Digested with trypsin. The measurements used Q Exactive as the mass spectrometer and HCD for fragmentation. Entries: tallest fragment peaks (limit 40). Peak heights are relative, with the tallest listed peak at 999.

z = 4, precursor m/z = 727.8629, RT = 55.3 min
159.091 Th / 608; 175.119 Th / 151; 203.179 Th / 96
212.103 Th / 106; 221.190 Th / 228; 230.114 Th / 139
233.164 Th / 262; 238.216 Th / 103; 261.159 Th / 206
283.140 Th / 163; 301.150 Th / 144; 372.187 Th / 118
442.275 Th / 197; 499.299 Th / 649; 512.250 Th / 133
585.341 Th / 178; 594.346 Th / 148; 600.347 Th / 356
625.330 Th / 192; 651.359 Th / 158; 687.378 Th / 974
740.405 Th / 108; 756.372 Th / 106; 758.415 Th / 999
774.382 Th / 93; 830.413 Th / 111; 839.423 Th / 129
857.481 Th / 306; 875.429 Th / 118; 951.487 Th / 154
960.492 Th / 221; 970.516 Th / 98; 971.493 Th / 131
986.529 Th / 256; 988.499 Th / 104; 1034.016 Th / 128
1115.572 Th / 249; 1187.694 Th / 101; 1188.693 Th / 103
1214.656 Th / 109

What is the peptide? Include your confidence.
AASAAGTIMTLSSWATSSVEEVASTGPGIR
ID confidence: firm
Could also be: none found

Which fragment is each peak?
159.09,Imm-W
175.12,y1
212.10,b3-H2O
230.11,b3
283.14,b4-H2O
301.15,b4
372.19,b5
442.28,y4
499.30,y5
512.25,b7-H2O
600.35,y6
625.33,b8-H2O
687.38,y7
740.41,y8-H2O
756.37,b9-H2O
758.42,y8
774.38,b9
857.48,y9
875.43,b10
986.53,y10
1115.57,y11

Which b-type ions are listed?
b3, b4, b5, b9 and b10.

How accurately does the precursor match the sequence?
m/z calculated: 727.8644. Resulting error: -2.0 ppm.

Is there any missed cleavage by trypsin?
No site was missed.

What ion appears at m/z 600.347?
Peak m/z 600.347 -> y6: the last 6 residues (TGPGIR), charge 1+.